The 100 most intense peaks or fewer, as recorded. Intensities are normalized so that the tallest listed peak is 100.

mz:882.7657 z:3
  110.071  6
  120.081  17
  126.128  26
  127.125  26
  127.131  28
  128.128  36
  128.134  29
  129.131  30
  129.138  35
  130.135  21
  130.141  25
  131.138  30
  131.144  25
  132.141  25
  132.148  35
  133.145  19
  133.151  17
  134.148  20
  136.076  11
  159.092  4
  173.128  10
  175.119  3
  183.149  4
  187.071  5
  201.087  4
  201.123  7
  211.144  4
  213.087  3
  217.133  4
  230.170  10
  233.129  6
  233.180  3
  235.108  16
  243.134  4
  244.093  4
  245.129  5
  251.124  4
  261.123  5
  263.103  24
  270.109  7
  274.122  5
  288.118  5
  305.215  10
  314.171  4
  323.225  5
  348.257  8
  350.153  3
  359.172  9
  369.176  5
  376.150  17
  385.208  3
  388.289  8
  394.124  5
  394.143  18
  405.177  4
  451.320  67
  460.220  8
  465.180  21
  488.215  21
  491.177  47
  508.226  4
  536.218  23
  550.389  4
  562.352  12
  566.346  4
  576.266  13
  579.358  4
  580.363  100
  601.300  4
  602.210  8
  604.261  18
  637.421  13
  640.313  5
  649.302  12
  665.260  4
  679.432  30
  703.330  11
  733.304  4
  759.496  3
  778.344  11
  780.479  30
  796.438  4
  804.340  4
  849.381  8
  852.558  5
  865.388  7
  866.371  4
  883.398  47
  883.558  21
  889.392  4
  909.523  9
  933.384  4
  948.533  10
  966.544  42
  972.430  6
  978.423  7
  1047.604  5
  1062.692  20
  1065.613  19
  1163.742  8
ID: DFMAALEAEPYDDIVGETVEK[TMTpro]
Certainty: 99%
PTMs: a TMTpro tag on K21 | Calculated monoisotopic mass: 2645.2743 Da | Bonds covered: 15 of 20 | Organism: Rattus norvegicus | Neutral mass: 2645.275 Da
What each peak is:
451.32	y1+
580.36	y2+
679.43	y3+
780.48	y4+
909.52	y5+
966.54	y6+
1065.61	y7+
263.10	b2+
394.14	b3+
465.18	b4+
536.22	b5+
649.30	b6+
778.34	b7+
849.38	b8+
978.42	b9+
562.35	y2-H2O+
948.53	y6-H2O+
1047.60	y7-H2O+
235.11	a2+
508.23	a5+
173.13	int. TV-CO
187.07	int. GE
201.09	int. EA
201.12	int. TV
233.13	int. PY-CO
243.13	int. LE
261.12	int. PY
270.11	int. GET-H2O
274.12	int. MAA
288.12	int. GET
314.17	int. ALE
350.15	int. FMA
376.15	int. PYD
385.21	int. AALE
394.12	int. YDD
491.18	int. PYDD
604.26	int. PYDDI
703.33	int. PYDDIV
120.08	immonium F
136.08	immonium Y
305.22	intact tag
126.13	tag reporter
127.13	tag reporter
127.13	tag reporter
128.13	tag reporter
128.13	tag reporter
129.13	tag reporter
129.14	tag reporter
130.14	tag reporter
130.14	tag reporter
131.14	tag reporter
131.14	tag reporter
132.14	tag reporter
132.15	tag reporter
133.15	tag reporter
133.15	tag reporter
134.15	tag reporter

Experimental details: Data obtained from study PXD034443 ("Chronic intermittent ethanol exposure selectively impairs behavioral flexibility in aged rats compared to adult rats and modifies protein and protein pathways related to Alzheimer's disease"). The sample was taken from Rattus norvegicus. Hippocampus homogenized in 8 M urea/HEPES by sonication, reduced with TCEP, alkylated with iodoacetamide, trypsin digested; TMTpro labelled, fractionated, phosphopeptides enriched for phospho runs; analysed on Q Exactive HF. The sample: material: hippocampus; time: young adult (8 weeks old at start); tmt mix: ethanol gavage and water gavage rats; fraction: 7. Protease used: trypsin. Measured on Q Exactive HF.